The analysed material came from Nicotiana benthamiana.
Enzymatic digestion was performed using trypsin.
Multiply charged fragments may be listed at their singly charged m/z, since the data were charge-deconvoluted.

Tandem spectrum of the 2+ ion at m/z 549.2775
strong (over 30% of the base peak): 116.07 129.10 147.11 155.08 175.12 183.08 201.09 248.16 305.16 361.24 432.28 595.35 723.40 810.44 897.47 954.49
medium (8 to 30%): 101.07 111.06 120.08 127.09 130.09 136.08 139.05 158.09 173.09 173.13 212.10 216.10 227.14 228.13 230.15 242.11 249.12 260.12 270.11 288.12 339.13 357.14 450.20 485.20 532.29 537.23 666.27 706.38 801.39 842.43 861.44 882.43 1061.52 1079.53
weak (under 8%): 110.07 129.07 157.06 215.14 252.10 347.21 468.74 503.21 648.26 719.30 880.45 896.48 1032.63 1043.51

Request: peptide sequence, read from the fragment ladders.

Taking the precursor at m/z 549.2775 with its charge of 2+, we get a neutral mass of 1096.540 Da.

y ions, from the C-terminus, starting at water plus a proton (19.018):
y1 147.11: +128.09 = K
y2 248.16: +101.05 = T
y3 361.24: +113.08 = L/I
y4 432.28: +71.04 = A
y5 595.35: +163.07 = Y
y6 723.40: +128.05 = Q
y7 810.44: +87.04 = S
y8 897.47: +87.03 = S
y9 954.49: +57.02 = G
Beyond the last y ion, up to the whole peptide (MH+): 143.06 = T with the terminal +42.01

The b series goes from the N-terminus, and its starting value is a proton (1.007):
b2 201.09: +200.08 = a gap, perhaps A + E
b3 288.12: +87.03 = S
b5 503.21: +215.09 = a gap, perhaps N + T, or Q + S
b6 666.27: +163.06 = Y

The match is the peptide (+42.01)-TGSSQYAITK. Its calculated mass is 1096.540 Da. The mass differences alone cannot distinguish L from I.

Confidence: probable, 90%
Explained peaks: y1 = 147.11 | y2 = 248.16 | y3 = 361.24 | y4 = 432.28 | y5 = 595.35 | y6 = 723.40 | y7 = 810.44 | y8 = 897.47 | y9 = 954.49 | b2 = 201.09 | b3 = 288.12 | b5 = 503.21 | b6 = 666.27 | y1-H2O = 129.10 | y1-NH3 = 130.09 | y2-H2O = 230.15 | y6-NH3 = 706.38 | y8-NH3 = 880.45 | y9-H2O 2+ = 468.74 | b2-H2O = 183.08 | b3-H2O = 270.11 | b4-H2O = 357.14 | b5-H2O = 485.20 | b6-H2O = 648.26 | b7-H2O = 719.30 | a1 = 116.07 | a2 = 173.09 | a3 = 260.12 | int. IT = 215.14 | int. SQ = 216.10 | int. SQYA = 450.20 | Q immonium = 101.07 | Y immonium = 136.08